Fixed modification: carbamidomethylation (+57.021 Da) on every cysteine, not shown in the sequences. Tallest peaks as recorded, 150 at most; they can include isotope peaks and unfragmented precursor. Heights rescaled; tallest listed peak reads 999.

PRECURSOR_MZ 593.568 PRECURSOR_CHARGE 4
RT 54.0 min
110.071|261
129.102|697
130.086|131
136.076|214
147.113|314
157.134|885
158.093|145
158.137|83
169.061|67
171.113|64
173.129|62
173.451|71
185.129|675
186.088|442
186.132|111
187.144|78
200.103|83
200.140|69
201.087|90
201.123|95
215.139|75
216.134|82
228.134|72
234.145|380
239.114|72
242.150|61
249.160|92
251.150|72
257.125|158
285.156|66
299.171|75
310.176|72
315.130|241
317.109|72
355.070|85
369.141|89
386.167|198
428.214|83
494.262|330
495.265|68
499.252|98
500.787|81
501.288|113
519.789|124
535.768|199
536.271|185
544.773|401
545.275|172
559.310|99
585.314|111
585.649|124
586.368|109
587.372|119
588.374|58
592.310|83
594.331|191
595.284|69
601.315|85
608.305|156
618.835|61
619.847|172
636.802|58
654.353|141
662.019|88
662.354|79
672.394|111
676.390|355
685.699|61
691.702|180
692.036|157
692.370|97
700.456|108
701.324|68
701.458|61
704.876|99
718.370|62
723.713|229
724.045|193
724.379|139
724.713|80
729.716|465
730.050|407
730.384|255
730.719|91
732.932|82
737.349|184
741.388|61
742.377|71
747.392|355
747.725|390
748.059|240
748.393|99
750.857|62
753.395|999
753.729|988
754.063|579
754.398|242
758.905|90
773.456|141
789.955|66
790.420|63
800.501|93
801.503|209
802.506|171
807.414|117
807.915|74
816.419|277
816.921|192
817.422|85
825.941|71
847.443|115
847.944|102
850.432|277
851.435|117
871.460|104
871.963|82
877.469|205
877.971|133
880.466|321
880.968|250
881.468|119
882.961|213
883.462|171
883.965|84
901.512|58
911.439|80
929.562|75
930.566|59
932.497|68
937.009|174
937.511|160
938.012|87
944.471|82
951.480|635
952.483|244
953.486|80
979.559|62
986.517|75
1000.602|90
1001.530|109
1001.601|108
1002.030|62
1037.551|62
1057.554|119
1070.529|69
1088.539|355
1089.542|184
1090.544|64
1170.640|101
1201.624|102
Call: IANAEIKDTTIIHTLENPYSK
Reliability: 99%
Elemental formula: C105H171N27O35
Monoisotopic mass: 2370.2431 Da
Matched intensity: 66%
Backbone bonds with an ion: 18 of 20
Neutral mass: 2370.243 Da
Stretches of unproven order: P18-Y19
Labelled peaks: 110.071 is Imm-H, 129.102 is y1-H2O, 130.086 is y1-NH3, 136.076 is Imm-Y, 147.113 is y1, 157.134 is a2, 158.093 is int(AN-CO), 158.137 is a2 iso1, 185.129 is b2, 186.088 is int(AN), 186.132 is b2 iso1, 187.144 is int(TI-CO), 201.087 is int(AE), 215.139 is int(TI), 216.134 is y2-H2O, 234.145 is y2, 239.114 is int(HT), 251.150 is int(IH), 257.125 is int(ANA), 299.171 is b3, 315.130 is int(NAE), 386.167 is int(ANAE), 428.214 is int(NAEI), 494.262 is y4, 495.265 is y4 iso1, 499.252 is b5, 535.768 is y9-H2O 2+, 536.271 is y9-H2O 2+ iso1, 544.773 is y9 2+, 545.275 is y9 2+ iso1, 601.315 is y10 2+, 608.305 is y5, 691.702 is y18 3+, 692.036 is y18 3+ iso1, 692.370 is y18 3+ iso2, 729.716 is y19 3+, 730.050 is y19 3+ iso1, 730.384 is y19 3+ iso2, 730.719 is y19 3+ iso3, 737.349 is y6, 753.395 is y20 3+, 753.729 is y20 3+ iso1, 754.063 is y20 3+ iso2, 754.398 is y20 3+ iso3, 758.905 is y13 2+, 807.414 is y14-H2O 2+, 807.915 is y14-H2O 2+ iso1, 816.419 is y14 2+, 816.921 is y14 2+ iso1, 817.422 is y14 2+ iso2, 850.432 is y7, 851.435 is y7 iso1, 871.460 is y15-H2O 2+, 871.963 is y15-H2O 2+ iso1, 880.466 is y15 2+, 880.968 is y15 2+ iso1, 881.468 is y15 2+ iso2, 937.009 is y16 2+, 937.511 is y16 2+ iso1, 938.012 is y16 2+ iso2, 951.480 is y8, 952.483 is y8 iso1, 953.486 is y8 iso2, 1001.530 is y17 2+, 1002.030 is y17 2+ iso1, 1057.554 is b10, 1070.529 is y9-H2O, 1088.539 is y9, 1089.542 is y9 iso1, 1090.544 is y9 iso2, 1170.640 is b11, 1201.624 is y10

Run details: The study covers Sulfurospirillum multivorans and Sulfurospirillum cavolei NBRC 109482. Sample conditions: material: cells; extract: crude extract, short SDS gel cleanup. Protein cleavage by trypsin. Peptides were fragmented with HCD and the spectra were recorded on Orbitrap Fusion.